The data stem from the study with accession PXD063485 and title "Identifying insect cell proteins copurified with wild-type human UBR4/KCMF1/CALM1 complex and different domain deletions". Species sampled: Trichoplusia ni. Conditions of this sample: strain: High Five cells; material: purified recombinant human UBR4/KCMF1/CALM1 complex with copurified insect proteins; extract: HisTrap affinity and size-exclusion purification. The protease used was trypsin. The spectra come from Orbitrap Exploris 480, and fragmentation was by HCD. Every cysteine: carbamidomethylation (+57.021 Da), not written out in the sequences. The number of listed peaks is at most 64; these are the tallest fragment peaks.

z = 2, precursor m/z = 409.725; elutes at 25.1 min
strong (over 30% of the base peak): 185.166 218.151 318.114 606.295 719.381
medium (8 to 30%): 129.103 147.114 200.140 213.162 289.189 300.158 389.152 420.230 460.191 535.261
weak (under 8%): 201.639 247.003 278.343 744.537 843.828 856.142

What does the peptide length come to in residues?
Its length is 8 residues.

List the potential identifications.
VLADMAAK
Est. probability: 99%

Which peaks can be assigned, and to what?
606.295 [y_6] | 185.166 [a_2] | 719.381 [y_7] | 218.151 [y_2] | 318.114 [int ADM] | 420.230 [y_4] | 289.189 [y_3] | 213.162 [b_2] | 389.152 [int ADMA] | 129.103 [y_1-H2O] | 300.158 [int LAD] | 535.261 [y_5] | 200.140 [y_2-H2O] | 147.114 [y_1]